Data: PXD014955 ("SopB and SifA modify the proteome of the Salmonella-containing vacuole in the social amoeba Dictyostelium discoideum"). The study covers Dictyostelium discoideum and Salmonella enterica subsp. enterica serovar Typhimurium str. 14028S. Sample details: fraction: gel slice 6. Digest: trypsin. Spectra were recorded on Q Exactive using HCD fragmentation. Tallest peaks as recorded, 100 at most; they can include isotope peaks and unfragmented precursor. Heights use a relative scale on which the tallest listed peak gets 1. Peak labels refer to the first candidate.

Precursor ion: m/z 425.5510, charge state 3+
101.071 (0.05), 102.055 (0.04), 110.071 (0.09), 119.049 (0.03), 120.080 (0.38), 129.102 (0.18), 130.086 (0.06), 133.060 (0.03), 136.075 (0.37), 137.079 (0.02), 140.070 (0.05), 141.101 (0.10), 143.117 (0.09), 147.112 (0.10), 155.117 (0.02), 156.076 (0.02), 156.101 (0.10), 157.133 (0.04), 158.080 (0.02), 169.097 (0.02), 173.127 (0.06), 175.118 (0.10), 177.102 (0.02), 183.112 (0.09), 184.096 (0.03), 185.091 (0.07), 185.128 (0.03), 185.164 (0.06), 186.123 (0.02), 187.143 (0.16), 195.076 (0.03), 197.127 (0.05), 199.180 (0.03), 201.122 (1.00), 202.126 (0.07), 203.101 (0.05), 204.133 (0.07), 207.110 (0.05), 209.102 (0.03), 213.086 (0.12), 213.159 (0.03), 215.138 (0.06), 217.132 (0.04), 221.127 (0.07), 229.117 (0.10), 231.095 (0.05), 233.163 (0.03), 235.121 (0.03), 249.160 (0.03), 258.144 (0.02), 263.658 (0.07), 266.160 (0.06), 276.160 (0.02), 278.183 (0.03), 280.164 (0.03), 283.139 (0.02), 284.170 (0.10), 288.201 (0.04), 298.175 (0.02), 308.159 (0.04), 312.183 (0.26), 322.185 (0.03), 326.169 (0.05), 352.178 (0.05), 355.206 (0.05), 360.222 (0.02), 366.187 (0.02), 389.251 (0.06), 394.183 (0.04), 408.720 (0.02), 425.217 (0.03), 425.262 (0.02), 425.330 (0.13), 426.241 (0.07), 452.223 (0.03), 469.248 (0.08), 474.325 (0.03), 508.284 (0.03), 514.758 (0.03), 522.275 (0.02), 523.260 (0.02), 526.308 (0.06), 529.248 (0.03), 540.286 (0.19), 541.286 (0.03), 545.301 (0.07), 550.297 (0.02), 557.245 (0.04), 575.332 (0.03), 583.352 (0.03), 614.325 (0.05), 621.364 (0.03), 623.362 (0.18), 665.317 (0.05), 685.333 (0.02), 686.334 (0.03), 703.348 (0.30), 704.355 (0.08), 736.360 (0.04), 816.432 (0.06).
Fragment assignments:
mz,ion
102.055,immonium E
110.071,immonium H
129.102,y1-H2O
130.086,y1-NH3
136.075,immonium Y
137.079,immonium Y iso1
147.112,y1
201.122,a2
202.126,a2 iso1
229.117,b2
266.160,y2-H2O
284.170,y2
352.178,y6 2+
355.206,y3
394.183,ANAH internal
408.720,y7 2+
452.223,y4-NH3
469.248,y4
514.758,y9-H2O 2+
523.260,y5-NH3
540.286,y5
541.286,y5 iso1
703.348,y6
704.355,y6 iso1
816.432,y7
First choice: DIETIYANAHK [firm]
Mods: none
Molecular formula: C56H87N15O19
Calculated monoisotopic mass: 1273.6303 Da
Matched intensity: 44%
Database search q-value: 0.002
Protein: Large ribosomal subunit protein uL18 (rpl5, Q54XX3)
Taxon: Dictyostelium discoideum
Precursor neutral mass: 1273.631 Da